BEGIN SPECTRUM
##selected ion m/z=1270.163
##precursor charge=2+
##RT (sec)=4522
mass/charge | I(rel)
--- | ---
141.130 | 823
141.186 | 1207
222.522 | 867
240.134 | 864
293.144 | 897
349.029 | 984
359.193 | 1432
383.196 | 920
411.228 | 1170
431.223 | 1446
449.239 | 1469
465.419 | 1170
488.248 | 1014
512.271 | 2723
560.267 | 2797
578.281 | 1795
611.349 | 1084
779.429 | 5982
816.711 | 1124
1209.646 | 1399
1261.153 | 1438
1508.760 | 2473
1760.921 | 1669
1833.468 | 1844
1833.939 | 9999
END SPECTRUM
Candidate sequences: {"FTVTEKPEVIDASELTPAVTTYK": "good"}
Modified residues: none | Intensity explained: 76% | From protein: Immunoglobulin G-binding protein G (spg, P06654) | Species: Streptococcus sp. | Termini: one end was not made by the enzyme
What each peak is: 359.193 is internal-TEK; 411.228 is y3; 431.223 is b4-H2O; 449.239 is b4; 512.271 is y4; 560.267 is b5-H2O; 578.281 is b5; 611.349 is y5; 779.429 is y7; 1209.646 is y11; 1261.153 is p-H2O²⁺; 1508.760 is y14; 1760.921 is b16; 1833.939 is y17

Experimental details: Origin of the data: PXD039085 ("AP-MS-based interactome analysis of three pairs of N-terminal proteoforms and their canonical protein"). Sampled organism(s): Homo sapiens. Recorded for this sample: strain: HEK293T; material: cells (anti-FLAG pull-down from lysate); treatment: bait PAIP1-FLAG canonical (full-length). Digestion enzyme: trypsin. Fragmentation by HCD; spectra measured on Q Exactive HF.